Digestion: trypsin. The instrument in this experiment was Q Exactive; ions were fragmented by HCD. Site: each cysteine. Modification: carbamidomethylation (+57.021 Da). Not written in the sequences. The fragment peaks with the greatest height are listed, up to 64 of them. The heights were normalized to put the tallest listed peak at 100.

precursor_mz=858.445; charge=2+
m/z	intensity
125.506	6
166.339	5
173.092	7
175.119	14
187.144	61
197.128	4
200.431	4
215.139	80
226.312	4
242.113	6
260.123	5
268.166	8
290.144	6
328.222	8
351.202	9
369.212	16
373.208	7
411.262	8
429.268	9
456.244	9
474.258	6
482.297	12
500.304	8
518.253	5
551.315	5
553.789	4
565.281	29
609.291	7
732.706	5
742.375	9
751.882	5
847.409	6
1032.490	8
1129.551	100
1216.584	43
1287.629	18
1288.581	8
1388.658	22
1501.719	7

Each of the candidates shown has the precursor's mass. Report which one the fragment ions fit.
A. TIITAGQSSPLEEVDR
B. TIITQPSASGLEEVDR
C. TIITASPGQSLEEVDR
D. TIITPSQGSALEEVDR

TIITASPGQSLEEVDR, labeled C. Matches among the b and y ions: 10 for A, 8 for B, 14 for C and 8 for D.

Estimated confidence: 99%
Identified fragments: 173.092 (TA internal), 175.119 (y1), 187.144 (a2), 197.128 (b2-18), 215.139 (b2), 242.113 (SPG internal), 260.123 (TAS internal), 290.144 (y2), 328.222 (b3), 373.208 (ITAS internal), 411.262 (b4-18), 429.268 (b4), 482.297 (b5-18), 500.304 (b5), 518.253 (y4), 565.281 (y10^2+), 742.375 (y6-18), 847.409 (y7), 1032.490 (y9), 1129.551 (y10), 1216.584 (y11), 1287.629 (y12), 1388.658 (y13)